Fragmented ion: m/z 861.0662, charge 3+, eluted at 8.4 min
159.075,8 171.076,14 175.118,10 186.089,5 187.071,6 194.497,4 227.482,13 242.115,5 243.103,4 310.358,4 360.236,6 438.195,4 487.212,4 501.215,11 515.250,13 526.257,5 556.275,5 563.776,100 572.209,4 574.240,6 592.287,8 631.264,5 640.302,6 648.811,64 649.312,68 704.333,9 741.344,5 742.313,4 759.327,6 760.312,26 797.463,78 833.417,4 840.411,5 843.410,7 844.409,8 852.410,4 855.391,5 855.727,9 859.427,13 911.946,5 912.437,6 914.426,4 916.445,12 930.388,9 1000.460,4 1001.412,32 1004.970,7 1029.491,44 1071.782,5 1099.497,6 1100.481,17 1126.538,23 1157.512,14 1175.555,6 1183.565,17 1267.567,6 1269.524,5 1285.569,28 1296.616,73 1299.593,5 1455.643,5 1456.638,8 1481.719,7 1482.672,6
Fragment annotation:
563.776 y11++
1029.491 y10
1126.538 y11
1100.481 b12
1183.565 y12
1157.512 b13
515.250 y10++
859.427 y8
916.445 y9
175.118 y1
855.727 prec-NH3+++ isotope
592.287 y12++
1481.719 y15
360.236 y3
855.391 prec-NH3+++
242.115 int. GP(+15.99)A
Peptide candidates:
1. GDTGAKGEP(+15.99)GP(+15.99)TGIQGPP(+15.99)GP(+15.99)AGEEGKR (prob. 35%)
2. none of these (prob. 65%)
Measured neutral mass: 2580.177 Da

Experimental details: Organism of origin: Bos taurus. The sample: strain: Holstein; material: rumen epithelium. Peptides were generated by digestion with trypsin. Tandem mass spectra were obtained on Q Exactive HF by means of HCD fragmentation.